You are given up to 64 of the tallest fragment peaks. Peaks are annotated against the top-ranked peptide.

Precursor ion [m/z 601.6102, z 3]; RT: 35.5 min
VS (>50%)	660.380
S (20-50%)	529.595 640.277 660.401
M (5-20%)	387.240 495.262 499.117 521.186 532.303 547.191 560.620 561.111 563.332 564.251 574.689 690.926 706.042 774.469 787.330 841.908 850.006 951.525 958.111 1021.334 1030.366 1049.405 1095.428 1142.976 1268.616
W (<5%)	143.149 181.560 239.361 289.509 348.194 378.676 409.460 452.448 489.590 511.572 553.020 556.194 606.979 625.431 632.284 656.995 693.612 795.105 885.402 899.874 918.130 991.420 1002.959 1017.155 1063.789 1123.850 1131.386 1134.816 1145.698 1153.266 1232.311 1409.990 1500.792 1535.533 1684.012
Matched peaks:
563.332  y4
660.380  y5 +P
387.240  y6^2 +I
640.277  b5
787.330  b6 +F
1030.366  b7 +Y[Phospho]
Suggested sequence: [Gln->pyro-Glu]-QRDQEFY[Phospho]IPYRPK
Match probability: 0.70
Next best: something else (0.30)
Measured neutral mass: 1801.809 Da

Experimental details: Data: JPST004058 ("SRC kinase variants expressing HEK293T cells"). Sample source (organism): Homo sapiens. The sample: strain: HEK293T; material: cell lysate; extract: TiO2 phosphopeptide enrichment. The proteins underwent trypsin digestion.